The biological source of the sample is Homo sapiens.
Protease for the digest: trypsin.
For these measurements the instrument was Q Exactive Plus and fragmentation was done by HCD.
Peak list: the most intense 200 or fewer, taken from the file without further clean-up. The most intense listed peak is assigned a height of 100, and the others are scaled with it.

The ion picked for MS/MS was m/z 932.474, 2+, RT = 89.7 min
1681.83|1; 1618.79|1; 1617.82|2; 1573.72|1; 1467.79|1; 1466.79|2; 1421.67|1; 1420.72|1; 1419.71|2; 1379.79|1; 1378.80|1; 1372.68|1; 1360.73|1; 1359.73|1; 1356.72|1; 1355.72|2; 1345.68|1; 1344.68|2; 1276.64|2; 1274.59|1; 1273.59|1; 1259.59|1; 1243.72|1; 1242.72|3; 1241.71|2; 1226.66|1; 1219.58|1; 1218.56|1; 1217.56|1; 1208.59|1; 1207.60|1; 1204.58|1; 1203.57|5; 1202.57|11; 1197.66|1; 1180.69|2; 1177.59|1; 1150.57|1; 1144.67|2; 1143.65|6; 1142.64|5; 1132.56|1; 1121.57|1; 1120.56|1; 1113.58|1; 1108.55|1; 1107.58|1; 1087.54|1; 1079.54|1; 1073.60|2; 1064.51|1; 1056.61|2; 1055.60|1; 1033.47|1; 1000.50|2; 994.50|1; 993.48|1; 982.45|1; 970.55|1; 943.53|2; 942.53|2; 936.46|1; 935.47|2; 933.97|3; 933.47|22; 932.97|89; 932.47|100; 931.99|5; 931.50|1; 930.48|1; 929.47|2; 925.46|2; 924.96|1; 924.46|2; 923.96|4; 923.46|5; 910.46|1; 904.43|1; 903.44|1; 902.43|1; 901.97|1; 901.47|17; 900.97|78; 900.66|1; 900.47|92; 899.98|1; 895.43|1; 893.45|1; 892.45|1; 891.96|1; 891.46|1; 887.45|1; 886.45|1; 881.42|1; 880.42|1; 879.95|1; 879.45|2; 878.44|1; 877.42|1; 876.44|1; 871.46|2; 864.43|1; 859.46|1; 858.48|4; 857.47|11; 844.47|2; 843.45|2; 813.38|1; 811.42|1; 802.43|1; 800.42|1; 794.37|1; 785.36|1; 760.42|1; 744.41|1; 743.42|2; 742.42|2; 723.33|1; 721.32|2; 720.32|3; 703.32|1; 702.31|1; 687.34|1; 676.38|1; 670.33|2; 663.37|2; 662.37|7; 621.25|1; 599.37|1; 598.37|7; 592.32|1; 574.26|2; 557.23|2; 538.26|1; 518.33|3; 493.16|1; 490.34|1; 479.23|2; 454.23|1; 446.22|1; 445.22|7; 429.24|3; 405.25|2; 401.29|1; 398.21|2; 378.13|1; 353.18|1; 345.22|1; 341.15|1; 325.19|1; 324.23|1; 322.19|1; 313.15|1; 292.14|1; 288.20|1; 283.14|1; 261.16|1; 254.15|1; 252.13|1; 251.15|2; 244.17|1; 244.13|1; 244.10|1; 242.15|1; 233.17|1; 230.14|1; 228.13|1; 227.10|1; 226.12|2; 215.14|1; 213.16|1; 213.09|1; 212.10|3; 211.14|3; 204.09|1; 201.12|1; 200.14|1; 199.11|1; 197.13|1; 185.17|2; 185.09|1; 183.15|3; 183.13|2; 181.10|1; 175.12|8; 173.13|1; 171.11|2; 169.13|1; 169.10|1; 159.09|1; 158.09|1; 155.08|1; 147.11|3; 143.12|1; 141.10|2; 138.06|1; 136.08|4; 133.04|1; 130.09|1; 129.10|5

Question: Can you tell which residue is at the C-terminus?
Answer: R, arginine.

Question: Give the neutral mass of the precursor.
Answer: Using (m/z − 1.00728) × 2, the mass is 1862.933 Da.

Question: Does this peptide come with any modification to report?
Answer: Yes. Modification(s): an acetaldehyde adduct on the N-terminus and oxidation on M13.

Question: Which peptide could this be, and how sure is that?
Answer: [Delta:H(2)C(2)]-RFDEILEASDGIM[Oxidation]VAR - 0.85

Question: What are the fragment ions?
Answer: 932.47 [prec^2+]; 900.47 [prec-64^2+]; 932.97 [prec^2+ iso1]; 900.97 [prec-64^2+ iso1]; 933.47 [prec^2+ iso2]; 901.47 [prec-64^2+ iso2]; 1202.57 [b10]; 175.12 [y1]; 445.22 [b3]; 598.37 [y6-64]; 662.37 [y6]; 923.46 [prec-18^2+]; 1203.57 [b10 iso1]; 923.96 [prec-18^2+ iso1]; 933.97 [prec^2+ iso3]; 929.47 [b7]; 1344.68 [a12]; 1355.72 [y13-64]; 183.13 [b1]; 557.23 [b4-17]; 924.46 [prec-18^2+ iso2]; 871.46 [y9-64]; 935.47 [y9]; 1419.71 [y13]; 574.26 [b4]; 663.37 [y6 iso1]; 1000.50 [b8]; 1617.82 [y15-64]; 670.33 [b5-17]; 1681.83 [y15]; 924.96 [prec-18^2+ iso3]; 1177.59 [y11]; 800.42 [b6]; 1420.72 [y13 iso1]; 687.34 [b5]; 1064.51 [y10]; 599.37 [y6-64 iso1]; 901.97 [prec-64^2+ iso3]; 1259.59 [b11]; 1372.68 [b12]; 1204.58 [b10 iso2]; 1356.72 [y13-64 iso1]; 1345.68 [a12 iso1]; 930.48 [b7 iso1]; 446.22 [b3 iso1]; 1618.79 [b14]; 1087.54 [b9]; 864.43 [y8]; 158.09 [y1-17]; 345.22 [y3]

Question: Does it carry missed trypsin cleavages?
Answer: 1 missed, following R1.

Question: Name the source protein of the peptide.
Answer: Pyruvate kinase PKM (PKM, P14618), residues 279 to 294.

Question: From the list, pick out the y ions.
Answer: y1, y3, y6, y8, y9, y10, y11, y13 and y15.

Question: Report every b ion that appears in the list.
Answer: b1, b3, b4, b5, b6, b7, b8, b9, b10, b11, b12 and b14.